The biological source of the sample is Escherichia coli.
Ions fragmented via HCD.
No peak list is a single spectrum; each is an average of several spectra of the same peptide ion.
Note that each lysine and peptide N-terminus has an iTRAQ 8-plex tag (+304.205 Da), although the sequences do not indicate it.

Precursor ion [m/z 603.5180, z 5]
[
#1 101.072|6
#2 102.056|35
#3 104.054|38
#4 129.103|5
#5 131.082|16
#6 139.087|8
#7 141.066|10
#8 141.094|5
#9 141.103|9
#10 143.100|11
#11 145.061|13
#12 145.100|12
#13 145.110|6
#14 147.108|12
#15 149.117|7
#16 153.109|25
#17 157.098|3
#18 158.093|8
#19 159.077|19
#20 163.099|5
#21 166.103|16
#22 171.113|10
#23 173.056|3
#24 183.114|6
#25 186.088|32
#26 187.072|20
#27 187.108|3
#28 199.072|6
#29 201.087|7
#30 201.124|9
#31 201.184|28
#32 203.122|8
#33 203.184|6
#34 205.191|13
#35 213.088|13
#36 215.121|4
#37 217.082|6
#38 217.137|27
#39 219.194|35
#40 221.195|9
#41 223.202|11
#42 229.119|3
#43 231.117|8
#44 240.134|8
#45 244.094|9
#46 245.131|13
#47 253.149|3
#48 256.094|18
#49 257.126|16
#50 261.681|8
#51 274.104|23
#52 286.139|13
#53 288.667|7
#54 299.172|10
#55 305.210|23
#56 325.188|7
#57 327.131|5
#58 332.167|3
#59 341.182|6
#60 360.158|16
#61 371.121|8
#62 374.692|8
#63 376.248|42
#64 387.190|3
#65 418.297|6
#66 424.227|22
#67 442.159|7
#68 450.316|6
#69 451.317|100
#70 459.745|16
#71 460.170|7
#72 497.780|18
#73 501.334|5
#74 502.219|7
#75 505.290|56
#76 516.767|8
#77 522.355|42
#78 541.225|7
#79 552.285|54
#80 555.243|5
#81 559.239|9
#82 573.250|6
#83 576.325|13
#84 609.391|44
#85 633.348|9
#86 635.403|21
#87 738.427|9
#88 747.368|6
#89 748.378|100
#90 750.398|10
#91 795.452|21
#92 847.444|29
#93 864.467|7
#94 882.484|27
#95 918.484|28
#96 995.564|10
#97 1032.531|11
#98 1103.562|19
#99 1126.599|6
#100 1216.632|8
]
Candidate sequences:
  AEAGDVANAILDGTDAVMLSGESAK (99%)
Modified residues: only the fixed ones
Formula: C113[13C]14H213N33[15N]2O46S
Calculated monoisotopic mass: 3012.5535 Da
Matched intensity: 65%
Cleavages seen: 18 of 24
Taxon: Escherichia coli
Residues whose order the peaks leave open: L11-V17
Peak labels:
451.317 → y1
522.355 → y2
261.681 → y2++
609.391 → y3
738.427 → y4
795.452 → y5
882.484 → y6
995.564 → y7
1126.599 → y8
376.248 → b1
505.290 → b2
576.325 → b3
633.348 → b4
748.378 → b5
847.444 → b6
918.484 → b7
1032.531 → b8
1103.562 → b9
1216.632 → b10
864.467 → y6-H2O
131.082 → int(GT-CO)
141.066 → int(GT-H2O)
145.061 → int(SG)
158.093 → int(AN-CO)
159.077 → int(GT)
171.113 → int(VA)
173.056 → int(GD)
183.114 → int(LS-H2O)
186.088 → int(AN)
187.072 → int(DA)
199.072 → int(TD-H2O)
201.087 → int(EA)
201.124 → int(LS)
203.122 → int(VM-CO)
217.082 → int(TD)
217.137 → int(ML-CO)
229.119 → int(LD)
231.117 → int(VM)
244.094 → int(AGD)
245.131 → int(ML)
256.094 → int(DGT-H2O)
257.126 → int(ANA)
274.104 → int(DGT)
286.139 → int(DVA)
299.172 → int(NAI)
332.167 → int(MLS)
387.190 → int(LDGT)
102.056 → immonium E
104.054 → immonium M
305.210 → cleaved tag